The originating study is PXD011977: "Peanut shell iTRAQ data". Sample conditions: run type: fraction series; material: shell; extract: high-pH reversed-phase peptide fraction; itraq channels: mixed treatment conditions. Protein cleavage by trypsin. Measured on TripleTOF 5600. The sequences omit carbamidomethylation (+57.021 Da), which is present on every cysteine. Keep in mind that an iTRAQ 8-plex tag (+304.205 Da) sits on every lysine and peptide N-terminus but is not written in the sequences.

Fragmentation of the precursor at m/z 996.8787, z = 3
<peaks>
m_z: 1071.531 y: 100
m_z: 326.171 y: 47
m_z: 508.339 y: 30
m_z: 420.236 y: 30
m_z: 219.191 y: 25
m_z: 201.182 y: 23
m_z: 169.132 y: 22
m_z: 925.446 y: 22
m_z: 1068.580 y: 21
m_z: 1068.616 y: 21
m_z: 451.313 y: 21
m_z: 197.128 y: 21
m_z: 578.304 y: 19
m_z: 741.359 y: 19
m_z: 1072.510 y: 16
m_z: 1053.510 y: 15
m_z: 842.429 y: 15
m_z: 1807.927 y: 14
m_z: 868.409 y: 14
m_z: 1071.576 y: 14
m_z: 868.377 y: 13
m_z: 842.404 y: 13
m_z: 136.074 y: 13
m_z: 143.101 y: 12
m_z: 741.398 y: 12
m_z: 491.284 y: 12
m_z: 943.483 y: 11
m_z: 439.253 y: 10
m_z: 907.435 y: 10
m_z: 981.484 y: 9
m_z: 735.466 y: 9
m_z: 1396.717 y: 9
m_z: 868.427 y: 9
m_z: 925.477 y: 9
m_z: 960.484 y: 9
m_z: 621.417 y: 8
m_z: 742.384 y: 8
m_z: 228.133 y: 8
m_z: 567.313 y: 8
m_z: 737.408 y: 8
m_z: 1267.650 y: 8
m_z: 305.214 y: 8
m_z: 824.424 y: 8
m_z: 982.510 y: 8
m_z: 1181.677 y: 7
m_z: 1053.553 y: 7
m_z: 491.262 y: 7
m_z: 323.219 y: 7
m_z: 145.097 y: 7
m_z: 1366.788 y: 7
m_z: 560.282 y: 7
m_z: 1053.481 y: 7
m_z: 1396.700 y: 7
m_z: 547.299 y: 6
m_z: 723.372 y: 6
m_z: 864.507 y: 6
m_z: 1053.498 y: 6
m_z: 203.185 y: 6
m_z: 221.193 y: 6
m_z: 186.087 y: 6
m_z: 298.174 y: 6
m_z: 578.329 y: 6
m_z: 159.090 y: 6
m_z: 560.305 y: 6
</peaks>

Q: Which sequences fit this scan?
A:
1. DASYTTQPVELLNALGFENLGK (very strong)

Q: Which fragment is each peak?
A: 451.313 y1, 508.339 y2, 621.417 y3, 735.466 y4, 864.507 y5, 1068.616 y7, 1181.677 y8, 1366.788 y10, 420.236 b1, 491.284 b2, 578.304 b3, 741.359 b4, 842.429 b5, 943.483 b6, 1071.531 b7, 1267.650 b9, 1396.700 b10, 1807.927 b14, 560.305 b3-H2O, 723.372 b4-H2O, 824.424 b5-H2O, 925.446 b6-H2O, 1053.510 b7-H2O, 169.132 internal PV-CO, 186.087 internal NA, 197.128 internal PV, 228.133 internal LN, 326.171 internal PVE, 439.253 internal PVEL, 136.074 Y immonium, 305.214 cleaved tag

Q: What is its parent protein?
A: SEC7 domain-containing protein (Ahy_B04g068880, A0A444ZAW5), residues 1379 to 1400; number of other genes with the same peptide: 1.

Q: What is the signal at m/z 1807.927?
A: m/z 1807.927 is identified as b14, representing the first 14 residues (DASYTTQPVELLNA), charge 1+.

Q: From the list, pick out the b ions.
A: b1, b2, b3, b4, b5, b6, b7, b9, b10 and b14.

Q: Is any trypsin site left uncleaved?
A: The peptide contains none.